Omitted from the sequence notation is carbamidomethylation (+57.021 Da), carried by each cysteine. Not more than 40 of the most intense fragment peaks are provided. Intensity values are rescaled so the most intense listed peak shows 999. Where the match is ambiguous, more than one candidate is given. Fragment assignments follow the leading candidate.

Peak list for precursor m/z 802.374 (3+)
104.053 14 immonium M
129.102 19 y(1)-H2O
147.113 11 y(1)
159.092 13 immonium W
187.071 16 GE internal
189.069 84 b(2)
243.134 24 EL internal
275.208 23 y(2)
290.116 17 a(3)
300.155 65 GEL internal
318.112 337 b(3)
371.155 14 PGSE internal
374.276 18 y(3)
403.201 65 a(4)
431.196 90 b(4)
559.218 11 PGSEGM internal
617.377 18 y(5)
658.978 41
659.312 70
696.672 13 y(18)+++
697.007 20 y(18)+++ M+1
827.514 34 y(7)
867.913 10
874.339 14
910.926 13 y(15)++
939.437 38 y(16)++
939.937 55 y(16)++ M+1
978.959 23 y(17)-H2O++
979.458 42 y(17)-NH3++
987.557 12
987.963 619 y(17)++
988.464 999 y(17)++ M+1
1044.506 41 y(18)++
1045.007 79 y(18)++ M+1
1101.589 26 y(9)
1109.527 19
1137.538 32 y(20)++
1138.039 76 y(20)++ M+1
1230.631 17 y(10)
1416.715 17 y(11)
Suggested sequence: MGELPGSEGMWENCPLGWVKK
Conf.: 0.99
Could also be: none close
PTMs: only the fixed ones
Formula: C106H161N27O31S3
Calculated monoisotopic mass: 2404.1014 Da
Observed mass: 2404.100 Da

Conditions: Sample details: run type: standard. Fragmented using HCD. Sample: chemically synthesised peptides.